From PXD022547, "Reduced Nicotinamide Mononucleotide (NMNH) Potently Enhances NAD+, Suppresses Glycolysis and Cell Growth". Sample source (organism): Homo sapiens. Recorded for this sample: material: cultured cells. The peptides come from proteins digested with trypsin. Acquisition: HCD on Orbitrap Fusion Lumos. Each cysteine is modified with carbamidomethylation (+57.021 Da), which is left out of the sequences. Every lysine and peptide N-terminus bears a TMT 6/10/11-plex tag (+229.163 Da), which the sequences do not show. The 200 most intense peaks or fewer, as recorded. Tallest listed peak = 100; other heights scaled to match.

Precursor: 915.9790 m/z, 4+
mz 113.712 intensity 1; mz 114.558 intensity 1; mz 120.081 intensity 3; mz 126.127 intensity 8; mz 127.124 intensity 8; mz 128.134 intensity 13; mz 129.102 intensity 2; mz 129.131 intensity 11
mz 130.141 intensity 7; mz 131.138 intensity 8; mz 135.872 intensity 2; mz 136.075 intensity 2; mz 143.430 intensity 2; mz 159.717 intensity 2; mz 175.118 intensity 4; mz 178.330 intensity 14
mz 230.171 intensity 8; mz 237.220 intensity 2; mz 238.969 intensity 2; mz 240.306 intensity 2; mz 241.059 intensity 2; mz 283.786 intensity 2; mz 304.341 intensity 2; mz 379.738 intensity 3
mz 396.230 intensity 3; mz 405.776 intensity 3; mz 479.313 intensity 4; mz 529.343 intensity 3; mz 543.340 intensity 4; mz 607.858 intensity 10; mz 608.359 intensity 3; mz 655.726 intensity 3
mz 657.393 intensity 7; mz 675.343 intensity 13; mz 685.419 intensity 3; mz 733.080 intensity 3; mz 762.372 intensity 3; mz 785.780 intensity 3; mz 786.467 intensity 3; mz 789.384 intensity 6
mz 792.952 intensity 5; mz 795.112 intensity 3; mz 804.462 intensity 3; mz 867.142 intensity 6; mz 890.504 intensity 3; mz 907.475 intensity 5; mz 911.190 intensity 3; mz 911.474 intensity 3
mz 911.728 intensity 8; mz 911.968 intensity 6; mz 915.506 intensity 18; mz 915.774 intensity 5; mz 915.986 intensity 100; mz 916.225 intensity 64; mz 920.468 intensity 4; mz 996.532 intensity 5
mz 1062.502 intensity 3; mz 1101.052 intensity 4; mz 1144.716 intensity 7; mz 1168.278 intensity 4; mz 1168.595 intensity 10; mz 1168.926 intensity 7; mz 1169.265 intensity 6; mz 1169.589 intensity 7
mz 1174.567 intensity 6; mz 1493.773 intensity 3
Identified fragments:
- y1, 175.118
- y6, 675.343
- y7, 789.384
- y9, 1062.502
- y18^2, 1174.567
- b4^2, 479.313
- b5^2, 543.340
- b6^2, 607.858
- b7^2, 657.393
- b9^2, 804.462
- b10^3, 655.726
- b12^3, 733.080
- b14^3, 795.112
- b16^3, 867.142
- b17^3, 920.468
- b19^2, 1493.773
- b3-H2O^2, 405.776
- parent-H2O^4, 911.474
- parent-NH3^4, 911.728
- imm. F, 120.081
- whole tag, 230.171
- reporter ion, 126.127
- reporter ion, 127.124
- reporter ion, 128.134
- reporter ion, 129.131
- reporter ion, 130.141
- reporter ion, 131.138
- b6^2 M+1, 608.359
Proposed sequence: KLQEQEVFFKMTGESECLNPSTQSR (confidence 0.99)
PTMs: only the fixed ones | Mass error: -0.7 ppm | Matched intensity: 34% | Protein: STE20-like serine/threonine-protein kinase (SLK, Q9H2G2) | Protein positions: 1196-1220 | Neutral mass: 3659.887 Da | Order not fixed by the main ion series: K1-E4, M11-T12, G13-E14, S15-E16, P20-S24